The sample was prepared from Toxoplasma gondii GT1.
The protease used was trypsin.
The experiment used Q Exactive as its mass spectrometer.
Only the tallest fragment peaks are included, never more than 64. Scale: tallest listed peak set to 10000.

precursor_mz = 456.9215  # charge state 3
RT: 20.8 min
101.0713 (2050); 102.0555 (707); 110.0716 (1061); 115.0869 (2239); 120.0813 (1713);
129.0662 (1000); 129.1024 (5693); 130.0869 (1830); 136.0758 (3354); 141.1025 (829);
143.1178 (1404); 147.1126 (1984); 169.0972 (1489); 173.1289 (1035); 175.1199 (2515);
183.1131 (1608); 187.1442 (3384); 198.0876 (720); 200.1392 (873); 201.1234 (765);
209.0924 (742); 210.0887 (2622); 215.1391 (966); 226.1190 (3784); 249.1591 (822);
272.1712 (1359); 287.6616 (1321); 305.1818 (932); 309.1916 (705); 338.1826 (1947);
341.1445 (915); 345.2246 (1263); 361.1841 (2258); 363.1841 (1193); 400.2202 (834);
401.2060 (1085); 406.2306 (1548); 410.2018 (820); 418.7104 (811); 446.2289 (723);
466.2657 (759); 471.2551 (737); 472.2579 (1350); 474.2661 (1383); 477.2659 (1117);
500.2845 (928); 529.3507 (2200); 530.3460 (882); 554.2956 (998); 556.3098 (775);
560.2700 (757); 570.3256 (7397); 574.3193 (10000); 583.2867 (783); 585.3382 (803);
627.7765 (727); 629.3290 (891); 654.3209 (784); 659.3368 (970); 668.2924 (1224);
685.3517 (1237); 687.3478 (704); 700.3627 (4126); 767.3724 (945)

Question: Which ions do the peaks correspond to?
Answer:
| m/z | ion |
|---|---|
| 574.3193 | y6 |
| 570.3256 | b5 |
| 129.1024 | y1-H2O |
| 226.1190 | b2-NH3 |
| 101.0713 | immonium Q |
| 147.1126 | y1 |
| 130.0869 | y1-NH3 |
| 406.2306 | y4 |
| 287.6616 | y6++ |
| 685.3517 | y7-NH3 |
| 477.2659 | y5 |
| 305.1818 | y3 |
| 200.1392 | y2-H2O |
| 400.2202 | y8++ |
| 556.3098 | y6-H2O |
| 201.1234 | y2-NH3 |

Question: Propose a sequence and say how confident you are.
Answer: NKVDLPQPATSAK
Probability: 0.99

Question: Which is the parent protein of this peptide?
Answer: Lysine--tRNA ligase (TGGT1_205710, A0A125YM18), residues 487 to 499.

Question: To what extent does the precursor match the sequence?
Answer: The error is +1.3 ppm relative to the theoretical m/z of 456.9209.

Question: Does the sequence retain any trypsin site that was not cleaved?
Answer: 1, located after K2.

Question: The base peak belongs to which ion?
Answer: It is y6 at m/z 574.3193: the last 6 residues (PATSAK), charge 1+.